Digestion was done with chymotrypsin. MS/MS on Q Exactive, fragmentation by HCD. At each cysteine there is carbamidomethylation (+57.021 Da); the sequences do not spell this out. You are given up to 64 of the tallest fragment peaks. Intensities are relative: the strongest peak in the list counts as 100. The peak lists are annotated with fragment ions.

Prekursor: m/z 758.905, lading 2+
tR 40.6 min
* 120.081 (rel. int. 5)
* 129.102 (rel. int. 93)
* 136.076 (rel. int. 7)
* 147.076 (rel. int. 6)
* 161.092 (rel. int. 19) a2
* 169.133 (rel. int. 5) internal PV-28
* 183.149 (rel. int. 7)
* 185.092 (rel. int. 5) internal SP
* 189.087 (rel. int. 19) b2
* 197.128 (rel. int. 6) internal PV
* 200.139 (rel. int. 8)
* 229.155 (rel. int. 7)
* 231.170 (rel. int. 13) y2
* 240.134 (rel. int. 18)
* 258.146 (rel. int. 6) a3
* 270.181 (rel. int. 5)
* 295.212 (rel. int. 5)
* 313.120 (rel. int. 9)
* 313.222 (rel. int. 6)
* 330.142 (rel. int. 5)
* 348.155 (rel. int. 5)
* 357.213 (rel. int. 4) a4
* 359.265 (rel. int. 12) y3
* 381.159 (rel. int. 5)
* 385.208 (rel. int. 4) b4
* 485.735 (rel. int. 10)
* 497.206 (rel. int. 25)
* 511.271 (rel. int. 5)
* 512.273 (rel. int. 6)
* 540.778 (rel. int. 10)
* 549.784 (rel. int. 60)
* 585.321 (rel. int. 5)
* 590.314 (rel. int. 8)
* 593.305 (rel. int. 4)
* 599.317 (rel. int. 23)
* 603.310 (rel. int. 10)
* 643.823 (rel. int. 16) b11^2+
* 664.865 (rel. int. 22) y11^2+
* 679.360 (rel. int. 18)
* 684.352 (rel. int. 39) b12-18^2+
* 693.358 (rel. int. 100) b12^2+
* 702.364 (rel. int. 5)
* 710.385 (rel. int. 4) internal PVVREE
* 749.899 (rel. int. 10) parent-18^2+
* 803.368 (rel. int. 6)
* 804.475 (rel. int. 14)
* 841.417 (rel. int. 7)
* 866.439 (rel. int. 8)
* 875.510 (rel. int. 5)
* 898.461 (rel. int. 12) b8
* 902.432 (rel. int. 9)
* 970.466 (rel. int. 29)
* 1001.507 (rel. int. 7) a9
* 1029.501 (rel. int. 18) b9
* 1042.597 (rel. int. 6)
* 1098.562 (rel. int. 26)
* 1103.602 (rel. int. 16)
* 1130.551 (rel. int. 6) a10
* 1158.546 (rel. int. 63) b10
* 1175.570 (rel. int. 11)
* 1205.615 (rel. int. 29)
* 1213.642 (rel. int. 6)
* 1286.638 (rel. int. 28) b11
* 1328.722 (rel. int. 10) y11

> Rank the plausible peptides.
#1 TSPVVREEMEKVL (prob. 99%)

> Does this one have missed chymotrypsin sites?
Zero.

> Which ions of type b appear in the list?
b2, b4, b8, b9, b10, b11 and b12.